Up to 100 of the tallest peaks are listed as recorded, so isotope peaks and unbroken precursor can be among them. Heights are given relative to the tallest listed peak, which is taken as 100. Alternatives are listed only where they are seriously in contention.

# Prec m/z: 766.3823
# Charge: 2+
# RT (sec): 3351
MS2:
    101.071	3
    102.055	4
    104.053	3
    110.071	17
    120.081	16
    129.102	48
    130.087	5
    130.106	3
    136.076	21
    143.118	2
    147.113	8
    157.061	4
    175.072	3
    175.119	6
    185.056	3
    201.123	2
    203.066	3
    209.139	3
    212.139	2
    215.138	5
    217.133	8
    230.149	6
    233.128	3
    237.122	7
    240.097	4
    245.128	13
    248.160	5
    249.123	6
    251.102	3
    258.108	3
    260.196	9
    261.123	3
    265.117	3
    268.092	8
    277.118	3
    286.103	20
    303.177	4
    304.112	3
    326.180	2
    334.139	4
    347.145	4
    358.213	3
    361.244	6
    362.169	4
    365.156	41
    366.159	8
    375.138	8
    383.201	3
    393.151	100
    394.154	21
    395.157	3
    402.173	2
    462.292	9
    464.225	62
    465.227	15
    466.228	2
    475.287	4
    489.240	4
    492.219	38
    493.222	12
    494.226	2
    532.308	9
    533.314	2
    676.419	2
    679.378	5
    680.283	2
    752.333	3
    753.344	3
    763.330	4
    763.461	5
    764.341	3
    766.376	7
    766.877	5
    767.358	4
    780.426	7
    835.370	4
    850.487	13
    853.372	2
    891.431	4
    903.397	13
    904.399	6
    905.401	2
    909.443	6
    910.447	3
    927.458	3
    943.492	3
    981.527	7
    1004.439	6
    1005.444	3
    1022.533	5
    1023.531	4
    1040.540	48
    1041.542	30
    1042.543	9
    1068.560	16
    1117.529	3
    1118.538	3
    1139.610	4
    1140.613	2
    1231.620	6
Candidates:
1. VAPFITPAMDEGQR 0.90
Modified residues: none; Molecular formula: C67H106N18O21S; Mass error: -0.0 ppm; Intensity explained: 10%; Bond coverage: 6 of 13; Source protein: RE67859p (Dmel\CG14450, Q9VNR9); Protein positions: 128-141; Taxon: Drosophila melanogaster; Observed mass: 1530.750 Da; Residues whose order the peaks leave open: V1-F4, P7-D10, E11-G12
Marked peaks: 101.071: immonium Q | 102.055: immonium E | 104.053: immonium M | 120.081: immonium F | 143.118: a2 | 175.119: y1 | 303.177: y2 | 489.240: y4 | 766.376: p^2+ | 766.877: p^2+ M+1 | 903.397: y8 | 904.399: y8 M+1 | 905.401: y8 M+2 | 1004.439: y9 | 1005.444: y9 M+1 | 1117.529: y10 | 1118.538: y10 M+1

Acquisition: The sample comes from Drosophila melanogaster. Digestion: trypsin. MS instrument: Q Exactive | fragmentation: HCD.